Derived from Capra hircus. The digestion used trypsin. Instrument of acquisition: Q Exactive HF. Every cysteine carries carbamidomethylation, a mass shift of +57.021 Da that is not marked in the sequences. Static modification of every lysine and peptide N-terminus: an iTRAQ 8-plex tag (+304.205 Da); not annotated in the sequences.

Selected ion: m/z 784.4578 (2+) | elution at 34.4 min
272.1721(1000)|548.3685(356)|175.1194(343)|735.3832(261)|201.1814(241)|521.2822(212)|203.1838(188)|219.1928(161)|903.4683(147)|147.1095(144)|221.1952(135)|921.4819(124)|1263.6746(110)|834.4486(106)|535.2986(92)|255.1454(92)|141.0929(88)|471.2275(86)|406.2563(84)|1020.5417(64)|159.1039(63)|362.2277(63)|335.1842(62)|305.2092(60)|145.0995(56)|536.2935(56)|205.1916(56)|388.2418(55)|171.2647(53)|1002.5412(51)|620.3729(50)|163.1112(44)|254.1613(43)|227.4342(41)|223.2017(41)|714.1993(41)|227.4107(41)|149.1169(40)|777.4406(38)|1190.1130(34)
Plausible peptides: {"TDVDVSVPK": "high"}
Chemical formula: C55[13C]14H118N16[15N]2O22 | Precursor error: -4.3 ppm | Cleavages seen: 6 of 8 | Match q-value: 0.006 | Measured neutral mass: 1566.901 Da
Peaks accounted for: 548.3685 y2, 735.3832 b4, 521.2822 b2, 903.4683 b6-H2O, 921.4819 b6, 834.4486 b5, 406.2563 b1, 1020.5417 b7, 305.2092 cleaved tag, 1002.5412 b7-H2O